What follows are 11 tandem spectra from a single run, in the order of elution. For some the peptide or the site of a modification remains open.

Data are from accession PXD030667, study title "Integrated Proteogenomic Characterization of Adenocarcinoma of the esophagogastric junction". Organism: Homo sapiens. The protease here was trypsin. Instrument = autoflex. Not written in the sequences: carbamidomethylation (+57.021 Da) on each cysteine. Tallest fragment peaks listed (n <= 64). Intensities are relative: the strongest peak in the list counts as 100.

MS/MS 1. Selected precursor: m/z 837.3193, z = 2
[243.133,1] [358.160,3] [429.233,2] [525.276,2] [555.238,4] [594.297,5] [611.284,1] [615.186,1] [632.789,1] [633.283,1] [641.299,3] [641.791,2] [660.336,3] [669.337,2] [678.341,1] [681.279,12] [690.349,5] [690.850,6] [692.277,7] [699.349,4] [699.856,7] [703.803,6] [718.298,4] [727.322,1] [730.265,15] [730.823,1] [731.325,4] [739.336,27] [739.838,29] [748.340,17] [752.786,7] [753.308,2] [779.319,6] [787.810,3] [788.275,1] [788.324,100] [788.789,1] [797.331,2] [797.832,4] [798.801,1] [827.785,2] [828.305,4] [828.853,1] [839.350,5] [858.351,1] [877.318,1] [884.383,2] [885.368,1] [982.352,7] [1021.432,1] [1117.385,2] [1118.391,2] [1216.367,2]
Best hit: VDGPRS[Phospho]PS[Phospho]YGRS[Phospho]R [tentative] / VDGPRS[Phospho]PS[Phospho]Y[Phospho]GRSR [speculative]
These differ only in where the modification sits.
Annotation under the best match:
y4 555.238
y5 718.298
y7 982.352
y11²⁺ 730.265
b5 525.276
b6 692.277
y7-H3PO4 884.383
y11-H3PO4²⁺ 681.279
b6-H3PO4 594.297
b8-H3PO4 858.351
p-H3PO4²⁺ 788.324
p-H2O²⁺ 828.305

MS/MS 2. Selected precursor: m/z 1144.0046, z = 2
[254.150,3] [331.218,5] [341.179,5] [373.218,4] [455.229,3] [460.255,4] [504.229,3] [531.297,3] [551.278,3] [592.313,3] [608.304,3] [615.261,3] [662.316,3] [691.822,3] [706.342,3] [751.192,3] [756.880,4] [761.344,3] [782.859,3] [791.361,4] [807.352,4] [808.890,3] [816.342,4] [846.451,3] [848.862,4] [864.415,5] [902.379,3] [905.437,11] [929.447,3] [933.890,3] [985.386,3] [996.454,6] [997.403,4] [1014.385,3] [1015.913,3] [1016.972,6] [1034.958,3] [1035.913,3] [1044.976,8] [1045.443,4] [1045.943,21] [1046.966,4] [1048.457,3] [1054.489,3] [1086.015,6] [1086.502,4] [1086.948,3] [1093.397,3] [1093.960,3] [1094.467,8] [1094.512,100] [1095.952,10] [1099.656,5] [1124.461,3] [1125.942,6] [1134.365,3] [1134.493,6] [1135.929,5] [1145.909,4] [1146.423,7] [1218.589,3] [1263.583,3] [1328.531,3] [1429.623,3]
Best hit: VPGPAEGPAEPAAEAS[Phospho]DEAERR via the M+1 peak [good]
Monoisotopic mass: 2284.9961 Da | Source protein: Transmembrane protein 132A (TMEM132A, Q24JP5) | Protein's organism: Homo sapiens
Annotation:
y2 331.218
y3 460.255
y4 531.297
y20²⁺ 1045.443
y21²⁺ 1093.960
b3 254.150
b6 551.278
b7 608.304
b10 905.437
y20-H3PO4²⁺ 996.454
y21-H3PO4²⁺ 1044.976
p-H3PO4²⁺ 1094.512
p-H2O²⁺ 1134.493
y20²⁺ 13C 1045.943
y21²⁺ 13C 1094.467

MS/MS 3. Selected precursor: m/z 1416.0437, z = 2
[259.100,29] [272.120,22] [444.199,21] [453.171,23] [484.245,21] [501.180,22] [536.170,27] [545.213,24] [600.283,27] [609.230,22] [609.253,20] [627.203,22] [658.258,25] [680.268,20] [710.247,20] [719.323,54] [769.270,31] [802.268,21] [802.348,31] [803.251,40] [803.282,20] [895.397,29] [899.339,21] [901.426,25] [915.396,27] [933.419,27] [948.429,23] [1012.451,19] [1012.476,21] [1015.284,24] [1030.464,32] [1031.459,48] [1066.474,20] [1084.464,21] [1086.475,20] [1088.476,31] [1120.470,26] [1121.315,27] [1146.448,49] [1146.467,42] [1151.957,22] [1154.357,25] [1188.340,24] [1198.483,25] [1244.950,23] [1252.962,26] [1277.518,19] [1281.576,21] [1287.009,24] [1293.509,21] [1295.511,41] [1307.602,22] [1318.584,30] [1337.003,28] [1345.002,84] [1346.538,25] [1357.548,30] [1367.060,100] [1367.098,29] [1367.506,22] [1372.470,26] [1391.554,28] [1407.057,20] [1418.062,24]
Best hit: AAPSSEGDSCDGVEAT[Phospho]EGPGSADTEEPK via the M+1 peak [speculative] / AAPSSEGDSCDGVEATEGPGSADT[Phospho]EEPK via the M+1 peak [speculative] / AAPSS[Phospho]EGDSCDGVEATEGPGSADTEEPK via the M+1 peak [speculative]
These differ only in where the modification sits.
Annotation under the best match:
y9 933.419
y10 1030.464
y4-H2O 484.245
y9-H2O 915.396
y10-H2O 1012.451
y26-H3PO4²⁺ 1295.511
p-NH3²⁺ 1407.057
y10 13C 1031.459

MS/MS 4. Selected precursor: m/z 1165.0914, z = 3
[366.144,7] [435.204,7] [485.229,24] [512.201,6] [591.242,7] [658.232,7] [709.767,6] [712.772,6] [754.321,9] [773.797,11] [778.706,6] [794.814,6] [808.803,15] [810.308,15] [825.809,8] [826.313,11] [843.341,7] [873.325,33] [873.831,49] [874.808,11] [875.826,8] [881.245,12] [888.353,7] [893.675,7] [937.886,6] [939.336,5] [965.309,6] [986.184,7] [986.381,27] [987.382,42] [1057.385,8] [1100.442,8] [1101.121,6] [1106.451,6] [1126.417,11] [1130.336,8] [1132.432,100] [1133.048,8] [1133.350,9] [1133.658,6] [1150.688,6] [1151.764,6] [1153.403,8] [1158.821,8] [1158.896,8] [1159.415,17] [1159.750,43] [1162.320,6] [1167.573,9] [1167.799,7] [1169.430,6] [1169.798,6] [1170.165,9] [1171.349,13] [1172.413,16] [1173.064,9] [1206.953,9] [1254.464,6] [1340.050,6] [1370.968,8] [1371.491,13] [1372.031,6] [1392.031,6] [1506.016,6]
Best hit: RCPAPGDTQHS[Phospho]EEAEPEPSQEAES[Phospho]GS[Phospho]WER [tentative] / RCPAPGDT[Phospho]QHSEEAEPEPSQEAES[Phospho]GS[Phospho]WER [speculative]
These differ only in where the modification sits.
Annotation under the best match:
y6 881.245
y14²⁺ 874.808
y15²⁺ 939.336
b4 485.229
b7 754.321
b14²⁺ 808.803
b15²⁺ 873.325
b17²⁺ 986.381
b21²⁺ 1206.953
y12-H3PO4²⁺ 712.772
y14-H3PO4²⁺ 825.809
p-H3PO4³⁺ 1132.432
p-NH3³⁺ 1159.415
y14-H3PO4²⁺ 13C 826.313
b15²⁺ 13C 873.831
p-NH3³⁺ 13C 1159.750

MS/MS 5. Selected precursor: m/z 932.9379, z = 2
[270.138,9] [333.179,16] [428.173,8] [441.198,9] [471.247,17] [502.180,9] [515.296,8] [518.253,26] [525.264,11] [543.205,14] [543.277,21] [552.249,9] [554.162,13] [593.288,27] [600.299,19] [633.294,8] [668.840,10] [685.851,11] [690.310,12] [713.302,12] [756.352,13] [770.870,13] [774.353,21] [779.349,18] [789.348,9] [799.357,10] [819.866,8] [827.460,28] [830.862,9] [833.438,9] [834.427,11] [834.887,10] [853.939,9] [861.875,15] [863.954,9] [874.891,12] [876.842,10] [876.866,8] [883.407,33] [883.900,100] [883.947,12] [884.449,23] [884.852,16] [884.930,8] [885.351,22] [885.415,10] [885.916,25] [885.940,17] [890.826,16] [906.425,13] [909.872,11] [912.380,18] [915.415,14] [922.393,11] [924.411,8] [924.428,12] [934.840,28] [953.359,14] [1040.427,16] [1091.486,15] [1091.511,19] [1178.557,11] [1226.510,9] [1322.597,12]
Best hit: TPATATGSSPS[Phospho]PVLGQGEK [good]
Monoisotopic mass: 1863.8615 Da | Source protein: Intersectin-1 (ITSN1, Q15811) | Protein's organism: Homo sapiens
Annotation:
y3 333.179
y5 518.253
y8 827.460
y10 1091.511
y11 1178.557
y12²⁺ 633.294
y13 1322.597
b6 543.277
b7 600.299
b9 774.353
y18-H3PO4²⁺ 833.438
b6-H2O 525.264
b9-H2O 756.352
p-H3PO4²⁺ 883.947
p-NH3²⁺ 924.428
p-H3PO4²⁺ 13C 884.449

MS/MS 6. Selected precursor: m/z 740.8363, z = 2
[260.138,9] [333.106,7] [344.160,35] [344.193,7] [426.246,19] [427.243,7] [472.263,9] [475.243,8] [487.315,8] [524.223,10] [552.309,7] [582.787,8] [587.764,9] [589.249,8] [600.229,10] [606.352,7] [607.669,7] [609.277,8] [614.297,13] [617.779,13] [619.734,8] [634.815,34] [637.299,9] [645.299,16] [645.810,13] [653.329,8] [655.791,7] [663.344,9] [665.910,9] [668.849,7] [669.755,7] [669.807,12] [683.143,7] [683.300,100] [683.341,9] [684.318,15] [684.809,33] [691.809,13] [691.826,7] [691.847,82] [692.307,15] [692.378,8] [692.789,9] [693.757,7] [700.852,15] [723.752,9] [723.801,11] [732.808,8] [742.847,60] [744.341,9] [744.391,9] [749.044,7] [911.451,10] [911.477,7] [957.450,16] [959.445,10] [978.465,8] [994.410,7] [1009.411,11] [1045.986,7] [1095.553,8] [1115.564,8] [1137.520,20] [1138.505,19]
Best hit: SRLS[Phospho]PAGEMKPMP [fair] / S[Phospho]RLSPAGEMKPMP [speculative]
These differ only in where the modification sits.
Source protein: Bcl-2-like protein 13 (BCL2L13, Q9BXK5) | Protein's organism: Homo sapiens
Annotation under the best match:
y3 344.160
y4 472.263
y9 957.450
b4 524.223
b6 692.307
b9 1009.411
b10 1137.520
b11²⁺ 617.779
b12²⁺ 683.300
b4-H3PO4 426.246
b9-H3PO4 911.451
b11-NH3²⁺ 609.277
p-H3PO4²⁺ 691.847
internal PAGEMK 614.297

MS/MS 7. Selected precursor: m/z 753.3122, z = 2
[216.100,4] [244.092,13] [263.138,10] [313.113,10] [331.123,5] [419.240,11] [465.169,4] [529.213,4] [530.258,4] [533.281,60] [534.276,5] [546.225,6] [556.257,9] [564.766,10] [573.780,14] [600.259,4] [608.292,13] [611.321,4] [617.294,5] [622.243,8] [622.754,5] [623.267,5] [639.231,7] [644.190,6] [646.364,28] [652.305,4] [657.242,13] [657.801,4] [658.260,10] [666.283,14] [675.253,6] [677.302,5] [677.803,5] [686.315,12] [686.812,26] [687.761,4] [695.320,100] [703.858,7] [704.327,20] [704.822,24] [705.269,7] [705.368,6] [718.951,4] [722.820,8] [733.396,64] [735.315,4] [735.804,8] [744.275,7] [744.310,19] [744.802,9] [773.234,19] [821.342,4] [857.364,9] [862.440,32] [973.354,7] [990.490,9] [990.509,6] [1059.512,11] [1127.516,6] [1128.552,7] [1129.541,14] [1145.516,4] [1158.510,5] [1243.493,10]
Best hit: SSSSS[Phospho]QESLNRPF [good] / SSSS[Phospho]SQESLNRPF [speculative]
These differ only in where the modification sits.
Monoisotopic mass: 1504.6195 Da | Source protein: CLIP-associating protein 2 (CLASP2, O75122) | Protein's organism: Homo sapiens
Annotation under the best match:
y2 263.138
y3 419.240
y4 533.281
y5 646.364
y6 733.396
y7 862.440
y11²⁺ 666.283
b6 644.190
b7 773.234
b9 973.354
b11 1243.493
b11²⁺ 622.243
y9-H3PO4 1059.512
y9-H3PO4²⁺ 530.258
y10-H3PO4²⁺ 573.780
y11-H3PO4²⁺ 617.294
b3-H2O 244.092
b4-H2O 331.123
b7-H3PO4 675.253
b11-H3PO4 1145.516
p-H3PO4²⁺ 704.327
p-H2O²⁺ 744.310
p-NH3²⁺ 744.802

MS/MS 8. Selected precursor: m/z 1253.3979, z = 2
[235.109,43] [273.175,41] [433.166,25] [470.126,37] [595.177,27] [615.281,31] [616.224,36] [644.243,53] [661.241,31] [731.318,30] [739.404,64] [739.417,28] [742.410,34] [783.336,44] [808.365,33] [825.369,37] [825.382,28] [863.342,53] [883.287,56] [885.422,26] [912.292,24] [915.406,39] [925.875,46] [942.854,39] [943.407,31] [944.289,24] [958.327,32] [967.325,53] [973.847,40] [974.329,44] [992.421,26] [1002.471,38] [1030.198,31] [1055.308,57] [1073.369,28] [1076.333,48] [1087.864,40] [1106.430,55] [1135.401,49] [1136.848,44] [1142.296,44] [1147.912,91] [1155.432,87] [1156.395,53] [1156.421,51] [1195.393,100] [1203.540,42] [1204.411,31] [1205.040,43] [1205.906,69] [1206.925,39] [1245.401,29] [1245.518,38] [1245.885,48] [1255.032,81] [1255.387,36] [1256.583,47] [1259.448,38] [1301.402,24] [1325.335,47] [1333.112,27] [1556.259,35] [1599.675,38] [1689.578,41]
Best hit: not identified

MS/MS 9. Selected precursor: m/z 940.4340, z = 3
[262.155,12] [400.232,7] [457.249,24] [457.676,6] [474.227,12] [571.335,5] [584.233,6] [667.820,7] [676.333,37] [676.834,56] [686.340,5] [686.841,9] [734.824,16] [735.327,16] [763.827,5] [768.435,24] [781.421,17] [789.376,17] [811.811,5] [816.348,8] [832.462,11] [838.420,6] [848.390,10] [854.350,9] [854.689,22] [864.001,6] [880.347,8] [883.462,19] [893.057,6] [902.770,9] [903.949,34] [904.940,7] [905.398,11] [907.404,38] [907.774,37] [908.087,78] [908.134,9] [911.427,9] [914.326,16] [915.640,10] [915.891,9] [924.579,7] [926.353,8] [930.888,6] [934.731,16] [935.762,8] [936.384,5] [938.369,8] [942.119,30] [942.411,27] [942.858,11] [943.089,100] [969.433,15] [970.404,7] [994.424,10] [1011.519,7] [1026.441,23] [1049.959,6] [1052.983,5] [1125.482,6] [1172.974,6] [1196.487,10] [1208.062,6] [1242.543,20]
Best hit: YLQTGRLS[Phospho]QDPEPDQQDPTLGGPAR [fair] / YLQT[Phospho]GRLSQDPEPDQQDPTLGGPAR [speculative]
These differ only in where the modification sits.
Source protein: Signaling threshold-regulating transmembrane adapter 1 (SIT1, Q9Y3P8) | Protein's organism: Homo sapiens
Annotation under the best match:
y4 400.232
y5 457.249
y8 768.435
y9 883.462
y10 1011.519
y13²⁺ 676.333
y15²⁺ 789.376
y18²⁺ 994.424
y22²⁺ 1208.062
y23³⁺ 848.390
b7 832.462
b10 1242.543
b12²⁺ 734.824
b17²⁺ 1026.441
b19²⁺ 1125.482
y13-NH3²⁺ 667.820
p-H3PO4³⁺ 907.774
internal PDQQD 584.233
y13²⁺ 13C 676.834
b12²⁺ 13C 735.327

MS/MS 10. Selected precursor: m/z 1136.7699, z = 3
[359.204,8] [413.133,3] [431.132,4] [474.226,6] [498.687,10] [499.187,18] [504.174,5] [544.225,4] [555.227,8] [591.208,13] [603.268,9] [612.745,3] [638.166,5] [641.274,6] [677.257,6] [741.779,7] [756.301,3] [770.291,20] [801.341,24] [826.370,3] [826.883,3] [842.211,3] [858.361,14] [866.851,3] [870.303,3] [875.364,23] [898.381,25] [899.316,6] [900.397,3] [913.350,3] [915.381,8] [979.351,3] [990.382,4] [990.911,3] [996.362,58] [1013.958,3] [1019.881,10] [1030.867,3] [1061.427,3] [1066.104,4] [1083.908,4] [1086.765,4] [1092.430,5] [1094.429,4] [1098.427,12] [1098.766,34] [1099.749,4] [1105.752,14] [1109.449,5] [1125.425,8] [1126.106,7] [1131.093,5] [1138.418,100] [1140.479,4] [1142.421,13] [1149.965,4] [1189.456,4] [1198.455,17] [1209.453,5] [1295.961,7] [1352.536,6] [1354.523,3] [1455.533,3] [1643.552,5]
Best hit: M[Oxidation]QEDS[Phospho]PLGGGSSGEDDPLGEEDLPS[Phospho]EEDSPR via the M+1 peak [tentative] / MQEDSP[Oxidation]LGGGS[Phospho]SGEDDPLGEEDLPS[Phospho]EEDSPR via the M+1 peak [speculative] / M[Oxidation]QEDSPLGGGS[Phospho]SGEDDPLGEEDLPS[Phospho]EEDSPR via the M+1 peak [speculative] / M[Oxidation]QEDSPLGGGSS[Phospho]GEDDPLGEEDLPS[Phospho]EEDSPR via the M+1 peak [speculative]
These differ only in where the modification sits.
Source protein: Carbonic anhydrase 9 (CA9, Q16790) | Protein's organism: Homo sapiens
Annotation under the best match:
y3 359.204
y4 474.226
y5 603.268
y7 899.316
y8 996.362
y8²⁺ 498.687
y9 1109.449
y9²⁺ 555.227
y10²⁺ 612.745
y11²⁺ 677.257
y12²⁺ 741.779
y13²⁺ 770.291
y15²⁺ 875.364
y17²⁺ 990.382
y7-H3PO4 801.341
y8-H3PO4 898.381
y8-NH3 979.351
y9-NH3 1092.430
y15-H3PO4²⁺ 826.370
y15-NH3²⁺ 866.851
y22-H3PO4²⁺ 1149.965
y26-NH3²⁺ 1352.536
internal PS[Phospho]EED 638.166
internal PLGEED 641.274
y8²⁺ 13C 499.187

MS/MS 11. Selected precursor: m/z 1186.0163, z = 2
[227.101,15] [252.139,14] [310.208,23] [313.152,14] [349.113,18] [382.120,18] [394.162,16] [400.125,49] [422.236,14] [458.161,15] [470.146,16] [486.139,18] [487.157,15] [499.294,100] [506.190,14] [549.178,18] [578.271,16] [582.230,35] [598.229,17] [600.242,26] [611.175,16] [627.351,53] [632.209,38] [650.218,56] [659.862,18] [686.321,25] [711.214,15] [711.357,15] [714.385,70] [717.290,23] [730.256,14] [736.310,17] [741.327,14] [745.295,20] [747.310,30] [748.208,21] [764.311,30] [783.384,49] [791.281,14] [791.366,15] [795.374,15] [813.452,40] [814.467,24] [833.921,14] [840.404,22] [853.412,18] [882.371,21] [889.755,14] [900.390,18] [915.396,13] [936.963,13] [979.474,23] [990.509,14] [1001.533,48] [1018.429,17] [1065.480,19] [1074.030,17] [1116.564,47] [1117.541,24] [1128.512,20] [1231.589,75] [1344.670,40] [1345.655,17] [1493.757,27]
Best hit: YSSCS[Phospho]TIFLDDSTVSQPNLR via the M+1 peak [speculative] / YSSCST[Phospho]IFLDDSTVSQPNLR via the M+1 peak [speculative] / YSS[Phospho]CSTIFLDDSTVSQPNLR via the M+1 peak [speculative] / YS[Phospho]SCSTIFLDDSTVSQPNLR via the M+1 peak [speculative]
These differ only in where the modification sits.
Source protein: Cyclin-Y-like protein 1 (CCNYL1, Q8N7R7) | Protein's organism: Homo sapiens
Annotation under the best match:
y4 499.294
y5 627.351
y6 714.385
y7 813.452
y9 1001.533
y10 1116.564
y11 1231.589
y12 1344.670
b6-H2O 748.208
internal SQP 313.152